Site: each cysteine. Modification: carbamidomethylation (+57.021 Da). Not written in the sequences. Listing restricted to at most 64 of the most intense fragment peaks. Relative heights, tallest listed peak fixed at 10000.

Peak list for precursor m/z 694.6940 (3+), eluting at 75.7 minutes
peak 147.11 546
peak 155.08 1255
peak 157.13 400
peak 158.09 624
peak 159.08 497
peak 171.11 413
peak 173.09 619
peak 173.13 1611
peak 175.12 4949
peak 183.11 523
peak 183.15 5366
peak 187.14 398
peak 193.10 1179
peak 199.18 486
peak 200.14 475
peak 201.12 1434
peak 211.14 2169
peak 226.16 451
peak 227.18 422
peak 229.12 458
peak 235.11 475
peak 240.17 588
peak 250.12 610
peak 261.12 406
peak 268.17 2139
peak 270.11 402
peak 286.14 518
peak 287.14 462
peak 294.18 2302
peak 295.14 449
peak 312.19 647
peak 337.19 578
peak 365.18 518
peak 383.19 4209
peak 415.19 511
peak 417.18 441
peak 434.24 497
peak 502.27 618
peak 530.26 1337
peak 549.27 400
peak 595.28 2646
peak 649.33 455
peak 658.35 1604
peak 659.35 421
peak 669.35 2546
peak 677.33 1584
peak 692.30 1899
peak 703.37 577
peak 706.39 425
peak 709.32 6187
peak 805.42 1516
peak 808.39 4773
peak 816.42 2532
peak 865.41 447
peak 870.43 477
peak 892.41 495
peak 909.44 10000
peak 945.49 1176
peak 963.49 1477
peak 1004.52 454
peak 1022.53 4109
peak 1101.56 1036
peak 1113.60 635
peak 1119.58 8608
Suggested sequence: SAKPGIDFFPLTVNYQER
Est. probability: 99%
Modifications: none | Molecular formula: C96H144N24O28 | Share of listed intensity explained: 82% | Cleavages seen: 10 of 17 | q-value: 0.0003 | From protein: Polyribonucleotide nucleotidyltransferase (pnp, A0A1I7NTK7) | Precursor neutral mass: 2081.060 Da | Residues whose order the peaks leave open: S1-A2, K3-D7, Y15-E17
Identified fragments:
y7: 909.44
y9: 1119.58
y5: 709.32
internal PL-CO: 183.15
y1: 175.12
y6: 808.39
internal PGID: 383.19
y8: 1022.53
y4: 595.28
b7: 669.35
b8: 816.42
internal PLT-H2O: 294.18
internal PL: 211.14
internal PGI: 268.17
y5-NH3: 692.30
internal TV-CO: 173.13
internal PGIDFF: 677.33
b9: 963.49
internal TV: 201.12
internal PGIDF: 530.26
internal PG: 155.08
y9-H2O: 1101.56
internal PLT: 312.19
y1-NH3: 158.09
internal TV-H2O: 183.11
internal GID: 286.14
y3-NH3: 415.19
b2: 159.08
y7-NH3: 892.41
internal AK: 200.14
y2-NH3: 287.14
internal ID: 229.12
y8-H2O: 1004.52
internal KP: 226.16
internal FF: 295.14
internal GI: 171.11

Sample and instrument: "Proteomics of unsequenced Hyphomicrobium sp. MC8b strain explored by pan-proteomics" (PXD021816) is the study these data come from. Organism(s): Hyphomicrobium sp. MC8b. Sample details: strain: MC8b; material: cells; medium: mineral minimal medium; time: exponential phase; genome: PRJEB40967. The proteins underwent trypsin digestion. Which instrument? Q Exactive HF.